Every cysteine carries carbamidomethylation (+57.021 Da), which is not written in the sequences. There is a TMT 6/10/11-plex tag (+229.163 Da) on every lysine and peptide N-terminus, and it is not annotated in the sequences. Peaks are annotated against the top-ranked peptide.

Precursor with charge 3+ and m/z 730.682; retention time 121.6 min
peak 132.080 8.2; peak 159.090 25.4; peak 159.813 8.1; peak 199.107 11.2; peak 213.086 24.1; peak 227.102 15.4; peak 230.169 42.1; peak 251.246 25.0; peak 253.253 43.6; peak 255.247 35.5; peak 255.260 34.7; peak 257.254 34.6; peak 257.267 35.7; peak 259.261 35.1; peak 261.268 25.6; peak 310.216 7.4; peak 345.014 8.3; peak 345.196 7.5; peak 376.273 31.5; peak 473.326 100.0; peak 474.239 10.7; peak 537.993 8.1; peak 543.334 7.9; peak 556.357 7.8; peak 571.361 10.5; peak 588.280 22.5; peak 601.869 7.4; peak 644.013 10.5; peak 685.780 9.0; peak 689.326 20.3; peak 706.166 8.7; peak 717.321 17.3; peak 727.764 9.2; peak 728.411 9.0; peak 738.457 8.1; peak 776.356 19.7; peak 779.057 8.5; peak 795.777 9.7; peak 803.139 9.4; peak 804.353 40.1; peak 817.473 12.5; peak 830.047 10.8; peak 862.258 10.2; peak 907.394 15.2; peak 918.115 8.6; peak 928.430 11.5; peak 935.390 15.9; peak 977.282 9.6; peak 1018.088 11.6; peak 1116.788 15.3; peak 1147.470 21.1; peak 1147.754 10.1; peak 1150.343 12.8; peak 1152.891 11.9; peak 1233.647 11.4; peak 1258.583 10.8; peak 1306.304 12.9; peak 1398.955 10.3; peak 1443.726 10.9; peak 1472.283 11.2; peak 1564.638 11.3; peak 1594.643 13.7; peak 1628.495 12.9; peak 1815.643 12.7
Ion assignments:
* 473.326 = y2
* 230.169 = cleaved tag
* 804.353 = b5
* 376.273 = y1
* 159.090 = Imm-W
* 588.280 = b3
* 1147.470 = b8
* 689.326 = a4
* 776.356 = a5
* 717.321 = b4
* 935.390 = b6
* 907.394 = a6
* 817.473 = y5
* 474.239 = b2
* 345.196 = b1
Sequence: DENESMPDPETGWPK
Conf.: 0.99
Mods: only the fixed ones
Formula: C89[13C]8H146N20[15N]2O33S
Bond coverage: 10 of 14
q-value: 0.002
Precursor neutral mass: 2189.024 Da
Termini: one end was not made by the enzyme

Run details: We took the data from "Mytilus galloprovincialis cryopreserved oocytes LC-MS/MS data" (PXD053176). The sample derives from Mytilus galloprovincialis. Conditions of this sample: material: oocytes; multiplexed conditions: seawater control, DMSO 1.5 M, ethylene glycol 1.5 M, each cryoprotectant with flash freezing or monitored slow freezing; fraction: 1. Cleaved with trypsin. The peptides were measured on LTQ Orbitrap Elite.